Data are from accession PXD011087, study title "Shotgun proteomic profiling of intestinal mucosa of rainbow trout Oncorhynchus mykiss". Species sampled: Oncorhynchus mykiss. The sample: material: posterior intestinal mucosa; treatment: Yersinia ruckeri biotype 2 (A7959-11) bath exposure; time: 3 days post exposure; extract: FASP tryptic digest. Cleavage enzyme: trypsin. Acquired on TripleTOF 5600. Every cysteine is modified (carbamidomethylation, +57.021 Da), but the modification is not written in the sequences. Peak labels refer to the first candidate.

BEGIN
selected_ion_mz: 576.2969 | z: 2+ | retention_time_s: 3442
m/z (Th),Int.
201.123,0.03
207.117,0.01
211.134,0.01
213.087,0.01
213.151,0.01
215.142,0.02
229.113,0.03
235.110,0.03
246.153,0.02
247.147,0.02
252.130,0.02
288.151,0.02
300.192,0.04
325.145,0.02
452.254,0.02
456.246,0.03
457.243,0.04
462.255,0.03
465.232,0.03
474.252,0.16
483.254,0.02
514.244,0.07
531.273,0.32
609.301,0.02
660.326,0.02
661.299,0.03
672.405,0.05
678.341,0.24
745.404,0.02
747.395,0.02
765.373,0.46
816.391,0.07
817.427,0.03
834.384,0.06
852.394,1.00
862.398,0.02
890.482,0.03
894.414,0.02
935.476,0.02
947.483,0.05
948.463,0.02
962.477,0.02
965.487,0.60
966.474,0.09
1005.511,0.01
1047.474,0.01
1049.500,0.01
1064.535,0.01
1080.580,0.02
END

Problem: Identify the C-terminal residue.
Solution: It is arginine (R).

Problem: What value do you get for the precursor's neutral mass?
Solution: It is 1150.579 Da, since (m/z − 1.00728) × 2 gives that value.

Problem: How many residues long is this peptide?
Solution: Residue count: 11.

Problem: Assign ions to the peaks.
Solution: 246.153: y2 +AR; 531.273: y5 +GPM; 765.373: y7 +SF; 852.394: y8 +S; 965.487: y9 +L; 483.254: y9^2; 1064.535: y10 +V; 300.192: b3 +SVL; 474.252: b5 +SS; 678.341: b7 +FG; 514.244: y5-NH3; 834.384: y8-H2O; 947.483: y9-H2O; 948.463: y9-NH3; 456.246: b5-H2O; 660.326: b7-H2O; 201.123: internal-LS

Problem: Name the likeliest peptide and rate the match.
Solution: SVLSSFGPMAR, probability 99%

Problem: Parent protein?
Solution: Fatty-acid amide hydrolase 1 (LOC110524068, A0A8K9WQ68), residues 292 to 302; the same sequence is also encoded elsewhere (other genes: 1).

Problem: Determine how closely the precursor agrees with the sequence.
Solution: The error is -1.1 ppm, given a calculated m/z of 576.2975.

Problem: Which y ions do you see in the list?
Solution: y2, y5, y7, y8, y9 and y10.

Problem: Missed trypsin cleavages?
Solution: No missed sites.